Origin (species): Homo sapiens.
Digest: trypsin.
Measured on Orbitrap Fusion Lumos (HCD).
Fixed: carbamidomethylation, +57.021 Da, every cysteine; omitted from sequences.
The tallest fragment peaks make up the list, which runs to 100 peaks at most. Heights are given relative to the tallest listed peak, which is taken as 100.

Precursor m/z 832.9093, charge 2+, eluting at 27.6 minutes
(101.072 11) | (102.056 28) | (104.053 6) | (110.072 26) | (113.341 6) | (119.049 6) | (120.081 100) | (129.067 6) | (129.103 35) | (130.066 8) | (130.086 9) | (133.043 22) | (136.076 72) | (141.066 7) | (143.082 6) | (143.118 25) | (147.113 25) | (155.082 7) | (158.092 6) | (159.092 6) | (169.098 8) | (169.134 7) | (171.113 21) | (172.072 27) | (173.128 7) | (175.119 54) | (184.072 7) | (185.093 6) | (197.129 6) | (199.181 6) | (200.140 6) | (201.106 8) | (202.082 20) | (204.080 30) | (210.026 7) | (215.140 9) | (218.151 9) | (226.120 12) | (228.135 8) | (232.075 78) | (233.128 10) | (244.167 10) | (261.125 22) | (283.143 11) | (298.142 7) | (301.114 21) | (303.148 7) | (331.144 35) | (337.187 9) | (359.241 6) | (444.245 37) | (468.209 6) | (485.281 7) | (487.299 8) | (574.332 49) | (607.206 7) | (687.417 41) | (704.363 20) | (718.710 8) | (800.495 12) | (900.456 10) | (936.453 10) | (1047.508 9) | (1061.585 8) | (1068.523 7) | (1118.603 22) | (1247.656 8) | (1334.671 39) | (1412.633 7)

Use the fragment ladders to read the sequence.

With a charge of 2+, the precursor at m/z 832.9093 amounts to 1663.804 Da as a neutral molecule.

y ions: C-terminus first, starting mass water plus a proton (19.018):
y1 175.119: +156.101 = R
y3 359.241: +184.122 = tentatively A + L/I, order unknown
y4 487.299: +128.058 = Q
y5 574.332: +87.033 = S
y6 687.417: +113.085 = L/I
y7 800.495: +113.078 = L/I
y9 1061.585: +261.090 = tentatively C(+57.02) + T, or M(+15.99) + N, order unknown
y10 1118.603: +57.018 = G
y11 1247.656: +129.053 = E
y12 1334.671: +87.015 = S
From the last y ion to the whole peptide (MH+): 330.14 = a gap (residues unknown)

b fragments, read from the N-terminus, starting with one proton (1.007):
b2 232.075: +231.068 = tentatively A + C(+57.02), order unknown
b3 331.144: +99.069 = V

Result: [231.068 Da]VSEG[261.090 Da]LLSQ[184.122 Da]R, incomplete where a mass is shown. Any L could be I.

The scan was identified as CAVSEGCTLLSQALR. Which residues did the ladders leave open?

C[Carbamidomethyl]A weighs 231.068, for the gap of 231.068.
C[Carbamidomethyl]T weighs 261.078, for the gap of 261.090.
AL weighs 184.121, for the gap of 184.122.
The whole peptide comes to 1663.802 Da, against 1663.804 measured.

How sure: 99%
What each peak is: 101.072 is imm. Q, 102.056 is imm. E, 133.043 is a1, 158.092 is y1-17, 175.119 is y1, 204.080 is a2, 232.075 is b2, 303.148 is a3, 331.144 is b3, 359.241 is y3, 487.299 is y4, 574.332 is y5, 687.417 is y6, 800.495 is y7, 1061.585 is y9, 1118.603 is y10, 1247.656 is y11, 1334.671 is y12